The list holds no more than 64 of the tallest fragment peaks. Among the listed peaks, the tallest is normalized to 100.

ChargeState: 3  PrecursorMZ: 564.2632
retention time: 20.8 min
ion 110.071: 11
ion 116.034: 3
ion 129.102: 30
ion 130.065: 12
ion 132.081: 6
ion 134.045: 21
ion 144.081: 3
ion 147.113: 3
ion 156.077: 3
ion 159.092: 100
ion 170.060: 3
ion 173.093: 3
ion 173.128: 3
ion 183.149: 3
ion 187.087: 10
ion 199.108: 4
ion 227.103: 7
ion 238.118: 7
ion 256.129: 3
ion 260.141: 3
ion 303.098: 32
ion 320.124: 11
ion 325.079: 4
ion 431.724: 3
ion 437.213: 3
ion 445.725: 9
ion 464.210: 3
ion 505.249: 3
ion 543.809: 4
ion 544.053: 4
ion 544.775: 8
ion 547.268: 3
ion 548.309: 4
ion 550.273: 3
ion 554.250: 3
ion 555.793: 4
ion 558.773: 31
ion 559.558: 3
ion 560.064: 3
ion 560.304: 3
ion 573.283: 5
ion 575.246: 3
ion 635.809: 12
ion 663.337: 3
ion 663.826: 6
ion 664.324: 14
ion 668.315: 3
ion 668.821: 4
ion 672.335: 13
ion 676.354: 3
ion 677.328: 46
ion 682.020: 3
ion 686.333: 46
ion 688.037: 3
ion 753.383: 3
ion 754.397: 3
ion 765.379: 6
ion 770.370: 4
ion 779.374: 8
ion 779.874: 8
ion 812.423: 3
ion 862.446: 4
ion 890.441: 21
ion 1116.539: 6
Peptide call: HRMEKAHPEPGTWD, probability 0.99
Molecular formula: C73H107N23O22S
Precursor error: -0.2 ppm
Share of listed intensity explained: 62%
Bond coverage: 7 of 13
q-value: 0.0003
Protein match: Sulfotransferase 1A3 (SULT1A3, P0DMM9)
Marked peaks:
110.071,imm H
116.034,y1-H2O
134.045,y1
159.092,imm W
199.108,int. PE-CO
227.103,int. PE
238.118,int. PGT-H2O
256.129,int. PGT
320.124,y2
437.213,b7-NH3++
445.725,b7++
554.250,b4
558.773,b9++
575.246,y5
635.809,b11++
677.328,b12-H2O++
686.333,b12++
753.383,b6
770.370,b13-H2O++
779.374,b13++
779.874,b13++ isotope
862.446,a7
890.441,b7
1116.539,b9

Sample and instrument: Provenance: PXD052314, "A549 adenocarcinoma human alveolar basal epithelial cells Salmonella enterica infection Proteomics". The study's record names Escherichia coli and Homo sapiens. Sample preparation did not include digestion with a protease. Fragmentation: HCD; instrument: Orbitrap Exploris 480.